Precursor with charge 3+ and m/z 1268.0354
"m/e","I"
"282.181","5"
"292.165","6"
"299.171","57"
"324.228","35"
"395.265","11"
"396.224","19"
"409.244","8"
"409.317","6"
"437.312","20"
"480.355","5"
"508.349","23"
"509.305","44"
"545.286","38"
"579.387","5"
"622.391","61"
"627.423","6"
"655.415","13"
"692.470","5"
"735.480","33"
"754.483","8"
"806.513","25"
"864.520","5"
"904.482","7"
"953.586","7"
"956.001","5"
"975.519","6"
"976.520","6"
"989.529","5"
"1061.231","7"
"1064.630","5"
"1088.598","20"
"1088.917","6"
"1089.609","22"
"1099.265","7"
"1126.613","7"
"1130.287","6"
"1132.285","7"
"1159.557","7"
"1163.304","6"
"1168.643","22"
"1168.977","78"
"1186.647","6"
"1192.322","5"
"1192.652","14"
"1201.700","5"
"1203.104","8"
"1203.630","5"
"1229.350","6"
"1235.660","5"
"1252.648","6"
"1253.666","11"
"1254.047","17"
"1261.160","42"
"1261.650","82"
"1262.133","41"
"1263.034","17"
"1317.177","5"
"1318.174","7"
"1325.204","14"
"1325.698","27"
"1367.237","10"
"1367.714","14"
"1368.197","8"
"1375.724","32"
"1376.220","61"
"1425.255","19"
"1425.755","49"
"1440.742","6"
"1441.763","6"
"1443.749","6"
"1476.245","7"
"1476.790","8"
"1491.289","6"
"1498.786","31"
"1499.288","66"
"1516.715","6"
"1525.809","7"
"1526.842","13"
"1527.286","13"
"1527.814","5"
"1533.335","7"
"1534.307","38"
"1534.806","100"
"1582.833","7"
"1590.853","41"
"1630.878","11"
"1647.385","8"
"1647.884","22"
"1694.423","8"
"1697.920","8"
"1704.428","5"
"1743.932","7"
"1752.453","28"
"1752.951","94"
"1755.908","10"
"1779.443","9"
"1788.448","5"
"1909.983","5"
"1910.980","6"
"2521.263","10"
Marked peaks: 409.244 (y(3)) | 864.520 (y(7)) | 1064.630 (y(9)) | 1201.700 (y(10)) | 1909.983 (y(16)) | 2521.263 (y(22)) | 1261.160 (y(22)(2+)) | 1325.204 (y(23)(2+)) | 1375.724 (y(24)(2+)) | 1425.255 (y(25)(2+)) | 1498.786 (y(26)(2+)) | 1534.307 (y(27)(2+)) | 1590.853 (y(28)(2+)) | 1647.385 (y(29)(2+)) | 1752.453 (y(31)(2+)) | 1168.643 (y(31)(3+)) | 1192.322 (y(32)(3+)) | 299.171 (b(3)) | 396.224 (b(4)) | 509.305 (b(5)) | 622.391 (b(6)) | 735.480 (b(7)) | 806.513 (b(8)) | 953.586 (b(9)) | 1203.630 (y(21)-H2O(2+)) | 1252.648 (y(22)-NH3(2+)) | 1525.809 (y(27)-NH3(2+)) | 1743.932 (y(31)-NH3(2+)) | 1779.443 (y(32)-NH3(2+)) | 282.181 (internal-LAP) | 324.228 (internal-PLL) | 395.265 (internal-LAPL) | 437.312 (internal-PLLL) | 508.349 (internal-PLLLA) | 655.415 (internal-PLLLAF) | 1168.977 (y(31)(3+)+i) | 1192.652 (y(32)(3+)+i) | 1325.698 (y(23)(2+)+i) | 1376.220 (y(24)(2+)+i) | 1425.755 (y(25)(2+)+i) | 1499.288 (y(26)(2+)+i) | 1534.806 (y(27)(2+)+i) | 1647.884 (y(29)(2+)+i) | 1752.951 (y(31)(2+)+i) | 1910.980 (y(16)+i)
Peptide: [Carbamyl]-ALAPLLLAFVTKPNSALESC[Carbamidomethyl]SFARHSLLQTLYKV (strong, 90%)
Mods: carbamylation on the N-terminus and carbamidomethylation on C20 | Formula: C174H281N45O48S | Theoretical neutral mass: 3801.0651 Da | Mass error: +5.1 ppm | Explained intensity: 68% | Protein: Ran GTPase-activating protein 1 (RANGAP1, P46060) | Residues: 554-587 | Neutral mass: 3801.084 Da

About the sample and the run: Sample species: Homo sapiens. Sample conditions: strain: U2OS; treatment: hydroxyurea; time: 24 h; extract: His10-SUMO-2 conjugate purification (denaturing). The peptide ions were fragmented by HCD.